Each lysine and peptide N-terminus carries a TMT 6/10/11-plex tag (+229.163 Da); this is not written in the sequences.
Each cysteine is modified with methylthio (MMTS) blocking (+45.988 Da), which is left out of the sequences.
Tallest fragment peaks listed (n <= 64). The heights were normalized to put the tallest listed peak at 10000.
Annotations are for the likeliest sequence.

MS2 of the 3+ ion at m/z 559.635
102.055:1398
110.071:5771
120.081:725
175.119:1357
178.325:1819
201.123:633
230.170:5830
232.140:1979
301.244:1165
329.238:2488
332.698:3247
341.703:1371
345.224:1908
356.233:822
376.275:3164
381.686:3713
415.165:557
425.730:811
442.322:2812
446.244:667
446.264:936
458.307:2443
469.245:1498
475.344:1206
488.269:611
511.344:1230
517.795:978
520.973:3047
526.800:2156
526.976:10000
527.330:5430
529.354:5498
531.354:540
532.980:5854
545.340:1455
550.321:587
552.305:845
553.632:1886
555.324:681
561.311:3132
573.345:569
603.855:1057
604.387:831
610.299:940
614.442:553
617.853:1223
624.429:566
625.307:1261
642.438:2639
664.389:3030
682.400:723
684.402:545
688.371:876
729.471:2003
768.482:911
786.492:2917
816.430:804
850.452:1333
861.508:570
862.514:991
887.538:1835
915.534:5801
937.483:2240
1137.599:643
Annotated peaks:
y1+ +R: 175.12
y2+ +G: 232.14
y3+ +I: 345.22
y4+ +I: 458.31
y5+ +S[+79.9663]: 625.31
y6++ +H: 381.69
b1+ +V: 329.24
b2+ +I: 442.32
b3+ +S: 529.35
b4+ +L: 642.44
b5+ +S: 729.47
b6+ +G: 786.49
b7+ +E: 915.53
b8++ +H: 526.80
b9++ +S[+79.9663]: 610.30
y5-H3PO4+: 527.33
y6-H3PO4+: 664.39
y6-H3PO4++: 332.70
y8-H3PO4+: 850.45
y8-H3PO4++: 425.73
y9-H3PO4+: 937.48
y9-H3PO4++: 469.25
y11-H3PO4+: 1137.60
b3-H2O+: 511.34
b4-H2O+: 624.43
b6-H2O+: 768.48
b8-H2O++: 517.80
b9-H3PO4++: 561.31
b10-H3PO4++: 617.85
a1+: 301.24
a4+: 614.44
a7+: 887.54
parent-H3PO4+++: 526.98
parent-H2O+++: 553.63
int(IS): 201.12
E immonium: 102.06
H immonium: 110.07
whole tag: 230.17
Call: VISLSGEHS[+79.9663]IIGR - 99%
Elemental formula: C67[13C]4H123N19[15N]O24P | Monoisotopic mass: 1675.8861 Da | Cleavages seen: 12 of 12 | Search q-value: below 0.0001 | From protein: Superoxide dismutase [Cu-Zn] (Sod1, P08228) | Position in protein: 104-116 | Neutral mass: 1675.883 Da | Order not fixed by the main ion series: none

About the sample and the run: In terms of species, the sample is from Mus musculus. Experimental condition: strain: C57BL/6J; material: quadriceps muscle; extract: TiO2 phosphopeptide enrichment (acetyl-lysine flow-through); sex: female; mixed groups: young, aged, aged + Corylin, pooled reference. Protein cleavage by trypsin. Acquired on Orbitrap Fusion Lumos.